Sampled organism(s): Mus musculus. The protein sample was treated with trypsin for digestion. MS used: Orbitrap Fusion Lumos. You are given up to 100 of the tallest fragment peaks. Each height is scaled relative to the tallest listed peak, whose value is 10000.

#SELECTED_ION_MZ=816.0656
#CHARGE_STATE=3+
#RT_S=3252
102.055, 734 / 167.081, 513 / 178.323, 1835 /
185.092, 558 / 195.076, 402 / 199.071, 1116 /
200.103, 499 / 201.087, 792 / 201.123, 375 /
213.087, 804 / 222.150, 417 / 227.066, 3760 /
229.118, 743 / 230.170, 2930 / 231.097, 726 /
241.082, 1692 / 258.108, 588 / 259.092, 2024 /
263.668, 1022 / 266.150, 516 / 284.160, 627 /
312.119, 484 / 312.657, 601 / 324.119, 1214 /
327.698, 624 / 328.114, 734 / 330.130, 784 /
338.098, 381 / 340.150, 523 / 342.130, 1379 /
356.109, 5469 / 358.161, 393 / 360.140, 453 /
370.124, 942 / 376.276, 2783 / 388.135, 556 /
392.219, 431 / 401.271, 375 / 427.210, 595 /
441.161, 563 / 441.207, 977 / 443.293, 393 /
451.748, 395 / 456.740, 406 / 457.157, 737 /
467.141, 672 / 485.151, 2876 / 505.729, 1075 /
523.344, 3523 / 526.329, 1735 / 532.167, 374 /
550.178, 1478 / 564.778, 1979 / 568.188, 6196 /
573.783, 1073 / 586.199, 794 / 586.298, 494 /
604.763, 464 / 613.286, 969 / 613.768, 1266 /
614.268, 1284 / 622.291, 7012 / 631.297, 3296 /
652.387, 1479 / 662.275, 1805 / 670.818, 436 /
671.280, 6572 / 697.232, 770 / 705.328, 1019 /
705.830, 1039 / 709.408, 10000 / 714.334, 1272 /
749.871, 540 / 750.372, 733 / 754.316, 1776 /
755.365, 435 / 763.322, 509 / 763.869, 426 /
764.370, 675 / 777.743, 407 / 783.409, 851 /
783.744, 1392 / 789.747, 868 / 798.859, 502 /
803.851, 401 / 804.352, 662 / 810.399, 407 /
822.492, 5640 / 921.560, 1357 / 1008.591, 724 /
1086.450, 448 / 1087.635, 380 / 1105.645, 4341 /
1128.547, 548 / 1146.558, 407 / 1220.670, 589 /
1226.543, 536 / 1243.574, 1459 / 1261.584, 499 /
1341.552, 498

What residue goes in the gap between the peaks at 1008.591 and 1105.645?
Gap of 97.054 observed, consistent with residue mass 97.053 for proline (P).

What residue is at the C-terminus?
Lysine (K).

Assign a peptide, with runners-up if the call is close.
[TMT6plex]-GRT[Phospho]QEETDDPSVIGEFK[TMT6plex], probability 0.99

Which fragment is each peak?
376.28 [y1 +K[TMT6plex]], 523.34 [y2 +F], 652.39 [y3 +E], 709.41 [y4 +G], 822.49 [y5 +I], 921.56 [y6 +V], 1008.59 [y7 +S], 1105.65 [y8 +P], 1220.67 [y9 +D], 443.29 [b2 +[TMT6plex]-GR], 222.15 [b2(2+)], 312.66 [b3(2+) +T[Phospho]], 441.21 [b5(2+) +QE], 505.73 [b6(2+) +E], 613.77 [b8(2+) +TD], 1341.55 [b9 +D], 671.28 [b9(2+)], 763.32 [b11(2+) +PS], 1087.64 [y8-H2O], 526.33 [b3-H3PO4], 263.67 [b3-H3PO4(2+)], 327.70 [b4-H3PO4(2+)], 392.22 [b5-H3PO4(2+)], 456.74 [b6-H3PO4(2+)], 1128.55 [b8-H3PO4], 564.78 [b8-H3PO4(2+)], 604.76 [b8-H2O(2+)], 1243.57 [b9-H3PO4], 622.29 [b9-H3PO4(2+)], 662.28 [b9-H2O(2+)], 670.82 [b10-H3PO4(2+)], 714.33 [b11-H3PO4(2+)], 754.32 [b11-H2O(2+)], 763.87 [b12-H3PO4(2+)], 803.85 [b12-H2O(2+)], 810.40 [precursor-NH3(3+)], 167.08 [internal-PS-H2O], 185.09 [internal-PS], 213.09 [internal-DP], 231.10 [internal-ET], 241.08 [internal-EE-H2O], 258.11 [internal-QE], 259.09 [internal-EE], 266.15 [internal-PSV-H2O], 284.16 [internal-PSV], 328.11 [internal-DDP], 342.13 [internal-EET-H2O], 360.14 [internal-EET], 102.06 [imm E], 230.17 [whole tag], 614.27 [b8(2+) iso1], 764.37 [b12-H3PO4(2+) iso1], 804.35 [b12-H2O(2+) iso1]

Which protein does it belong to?
Dysferlin (Dysf, Q9ESD7), residues 1540 to 1556.

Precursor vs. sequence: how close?
Taking 816.0683 as the calculated m/z, the error equals -3.3 ppm.